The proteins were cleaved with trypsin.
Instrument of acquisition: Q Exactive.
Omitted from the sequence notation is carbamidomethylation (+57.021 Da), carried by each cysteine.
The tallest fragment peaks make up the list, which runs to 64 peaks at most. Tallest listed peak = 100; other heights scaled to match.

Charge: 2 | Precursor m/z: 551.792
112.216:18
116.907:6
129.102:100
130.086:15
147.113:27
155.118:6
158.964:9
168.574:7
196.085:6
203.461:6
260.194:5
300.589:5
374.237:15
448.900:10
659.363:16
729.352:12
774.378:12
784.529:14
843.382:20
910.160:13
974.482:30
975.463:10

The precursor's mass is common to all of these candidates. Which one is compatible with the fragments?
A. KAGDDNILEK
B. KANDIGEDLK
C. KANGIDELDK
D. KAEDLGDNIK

D, KAEDLGDNIK. Matching the b and y ions to the spectrum gives 2 for A, 4 for B, 2 for C and 7 for D.

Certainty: firm, 99%
Identified fragments: 147.113 = y1 +K | 260.194 = y2 +I | 374.237 = y3 +N | 659.363 = y6 +LGD | 974.482 = y9 +AED | 729.352 = b7 | 843.382 = b8 +N | 129.102 = y1-H2O | 130.086 = y1-NH3